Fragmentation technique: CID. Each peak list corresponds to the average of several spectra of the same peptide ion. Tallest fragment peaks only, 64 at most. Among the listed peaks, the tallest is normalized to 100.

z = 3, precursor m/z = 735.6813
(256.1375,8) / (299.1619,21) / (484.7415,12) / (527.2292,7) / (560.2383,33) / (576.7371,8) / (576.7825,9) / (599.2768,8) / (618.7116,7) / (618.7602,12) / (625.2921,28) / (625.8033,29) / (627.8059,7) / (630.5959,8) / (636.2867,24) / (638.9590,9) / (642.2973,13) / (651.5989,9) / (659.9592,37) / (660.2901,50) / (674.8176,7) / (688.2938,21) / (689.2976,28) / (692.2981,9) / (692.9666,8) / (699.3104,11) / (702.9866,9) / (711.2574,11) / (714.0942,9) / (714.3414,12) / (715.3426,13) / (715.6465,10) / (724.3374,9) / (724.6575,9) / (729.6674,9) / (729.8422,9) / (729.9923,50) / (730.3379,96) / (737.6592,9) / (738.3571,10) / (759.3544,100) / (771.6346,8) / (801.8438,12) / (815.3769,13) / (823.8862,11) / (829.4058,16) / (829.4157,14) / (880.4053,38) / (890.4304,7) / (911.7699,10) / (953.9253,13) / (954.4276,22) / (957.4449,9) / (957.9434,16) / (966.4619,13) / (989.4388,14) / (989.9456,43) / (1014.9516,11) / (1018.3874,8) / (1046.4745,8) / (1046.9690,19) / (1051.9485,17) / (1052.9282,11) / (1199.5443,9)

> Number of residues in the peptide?
Residue count: 19.

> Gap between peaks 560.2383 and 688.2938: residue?
For a gap of 128.0555, the match is glutamine (Q), with residue mass 128.0586.

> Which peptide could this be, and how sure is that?
LNAM(ox)NQGPNPWHVSFSYAR [confident, 99%]

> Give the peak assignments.
ion	m/z
y13^2	759.3544
y6	730.3379
y17^3 M+1	660.2901
precursor-17^3	729.9923
y15^2	880.4053
y17^3	659.9592
b5	560.2383
y10^2 M+1	625.8033
y10^2	625.2921
y16^3	636.2867
y16^2 M+1	954.4276
b6	688.2938
b3	299.1619
y18^2 M+1	1046.9690
y17-64^2 M+1	957.9434
y17^2	989.4388
y7	829.4157
y8	966.4619
y16^2	953.9253
precursor-64^3	714.3414
y17-64^2	957.4449
precursor-18^3	729.6674
y9^2	576.7825
b13-17^2	729.8422
y18^2	1046.4745